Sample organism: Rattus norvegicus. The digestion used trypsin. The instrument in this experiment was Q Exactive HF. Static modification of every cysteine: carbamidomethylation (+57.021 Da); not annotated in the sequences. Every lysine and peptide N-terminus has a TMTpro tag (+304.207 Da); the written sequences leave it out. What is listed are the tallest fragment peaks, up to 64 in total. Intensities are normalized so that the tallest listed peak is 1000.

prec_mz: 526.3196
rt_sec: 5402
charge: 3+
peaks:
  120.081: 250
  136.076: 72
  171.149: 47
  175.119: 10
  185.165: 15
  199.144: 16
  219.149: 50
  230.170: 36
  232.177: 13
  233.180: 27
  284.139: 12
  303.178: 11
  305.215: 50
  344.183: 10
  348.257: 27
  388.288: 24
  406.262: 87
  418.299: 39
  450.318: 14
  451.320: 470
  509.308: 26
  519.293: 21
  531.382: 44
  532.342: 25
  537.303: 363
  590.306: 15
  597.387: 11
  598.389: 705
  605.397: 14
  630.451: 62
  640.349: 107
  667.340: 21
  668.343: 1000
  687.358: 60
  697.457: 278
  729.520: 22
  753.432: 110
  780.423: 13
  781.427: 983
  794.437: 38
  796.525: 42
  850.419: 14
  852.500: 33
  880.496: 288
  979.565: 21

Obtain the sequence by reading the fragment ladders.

The precursor m/z of 526.3196 at charge 3+ translates to a neutral mass of 1575.937 Da.

y series | from C-terminus | start H2O + H+ (19.018):
y1 451.320: +432.302 = K(+304.21)
y2 598.389: +147.069 = F
y3 697.457: +99.068 = V
y4 796.525: +99.068 = V
MH+ exceeds the last y ion by 780.42, corresponding to a gap (residues unknown)

b-ion series, N-terminus onward, starting at 1.007 (a proton):
b1 406.262: +405.255 = T with the terminal +304.21
b2 537.303: +131.041 = M
b3 668.343: +131.040 = M
b4 781.427: +113.084 = L/I
b5 880.496: +99.069 = V
b6 979.565: +99.069 = V
Between the last b ion and the whole peptide (MH+ - H2O): 579.37 = possibly F + K(+304.21)

Match = TMMLVVFK, mass (calc.) = 1575.938 Da. The steps do not tell L from I, so the letters chosen there are not shown by the ladders.

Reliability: near certain
Labelled peaks:
120.08,immonium F
171.15,int. VV-CO
199.14,int. VV
305.22,tag ion
406.26,b1
451.32,y1
509.31,a2
519.29,b2-H2O
537.30,b2
598.39,y2
640.35,a3
668.34,b3
697.46,y3
753.43,a4
781.43,b4
796.53,y4
852.50,a5
880.50,b5
979.57,b6
Likely interfering peptide: LLVVYPWTQR (3+, m/z 526.98): y1 175.12, y2 303.18, b2 531.38, y4 590.31, b3 630.45, y5 687.36, b4 729.52, y6 850.42